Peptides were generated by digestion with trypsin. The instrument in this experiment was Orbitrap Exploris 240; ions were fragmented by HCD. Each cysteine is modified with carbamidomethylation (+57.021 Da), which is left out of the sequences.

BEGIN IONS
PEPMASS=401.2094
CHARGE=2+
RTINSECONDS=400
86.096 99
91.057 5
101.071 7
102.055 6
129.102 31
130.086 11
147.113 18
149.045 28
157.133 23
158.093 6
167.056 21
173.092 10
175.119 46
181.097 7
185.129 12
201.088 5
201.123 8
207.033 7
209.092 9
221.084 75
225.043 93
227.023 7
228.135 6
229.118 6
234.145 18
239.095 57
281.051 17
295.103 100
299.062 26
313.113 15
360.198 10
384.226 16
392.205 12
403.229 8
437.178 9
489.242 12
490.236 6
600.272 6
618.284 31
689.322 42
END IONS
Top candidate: QPDNISK
Confidence: 90%
PTMs: none
Theoretical neutral mass: 800.4028 Da
Mass error: +1.8 ppm
Matched intensity: 23%
Cleavages seen: 2 of 6
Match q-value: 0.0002
Interpreted peaks: 86.096 [imm(L/I)] | 101.071 [a1] | 129.102 [y1-H2O] | 130.086 [y1-NH3] | 147.113 [y1] | 209.092 [b2-NH3] | 234.145 [y2] | 392.205 [precursor-H2O^2] | 437.178 [b4-H2O]
Likely co-fragmented peptide: IAEEGQR, charge 2, m/z 401.71; its peaks: 175.119 [y1] | 185.129 [b2] | 360.198 [y3] | 489.242 [y4] | 618.284 [y5] | 689.322 [y6]